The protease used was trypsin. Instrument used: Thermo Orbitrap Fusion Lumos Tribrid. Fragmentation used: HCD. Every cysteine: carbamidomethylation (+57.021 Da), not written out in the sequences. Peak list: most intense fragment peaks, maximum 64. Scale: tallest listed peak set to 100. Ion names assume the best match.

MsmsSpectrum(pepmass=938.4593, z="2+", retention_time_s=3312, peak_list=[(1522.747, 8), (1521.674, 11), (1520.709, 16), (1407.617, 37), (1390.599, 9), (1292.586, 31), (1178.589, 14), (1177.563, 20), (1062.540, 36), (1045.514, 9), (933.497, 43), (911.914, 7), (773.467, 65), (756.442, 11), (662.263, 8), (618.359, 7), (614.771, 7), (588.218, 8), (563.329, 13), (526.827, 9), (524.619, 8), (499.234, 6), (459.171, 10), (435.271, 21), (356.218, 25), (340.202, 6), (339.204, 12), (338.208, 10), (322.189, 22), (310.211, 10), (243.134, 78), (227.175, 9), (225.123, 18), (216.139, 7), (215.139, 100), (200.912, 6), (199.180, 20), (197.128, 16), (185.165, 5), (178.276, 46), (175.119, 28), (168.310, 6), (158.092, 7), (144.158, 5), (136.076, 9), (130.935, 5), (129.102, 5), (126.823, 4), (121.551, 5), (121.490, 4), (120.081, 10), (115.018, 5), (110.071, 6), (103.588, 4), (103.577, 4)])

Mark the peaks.
- 215.139: a(2)
- 243.134: b(2)
- 773.467: y(6)
- 933.497: y(7)
- 1407.617: y(11)
- 1062.540: y(8)
- 1292.586: y(10)
- 175.119: y(1)
- 356.218: b(3)
- 322.189: y(2)
- 435.271: y(3)
- 1177.563: y(9)
- 199.180: int. II-CO
- 225.123: b(2)-H2O
- 1520.709: y(12)
- 563.329: y(4)
- 339.204: int. PLQ
- 756.442: y(6)-NH3
- 120.081: immonium F
- 338.208: b(3)-H2O
- 459.171: int. LDDD
- 1045.514: y(8)-NH3
- 227.175: int. II
- 1390.599: y(11)-NH3
- 216.139: a(2)+i
- 158.092: y(1)-NH3
- 499.234: int. CPLQ

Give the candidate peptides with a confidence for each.
EIILDDDECPLQIFR
Conf.: almost certain, 99%
Alternatives: none

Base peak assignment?
You are looking at a(2) at m/z 215.139, which corresponds to the first 2 residues (EI), charge 1+, minus CO.

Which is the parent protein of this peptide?
Afadin (AFDN, P55196), residues 316 to 330.

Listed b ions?
b2 and b3.

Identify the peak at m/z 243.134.
The annotation at m/z 243.134 is b(2), which stands for the first 2 residues (EI), charge 1+.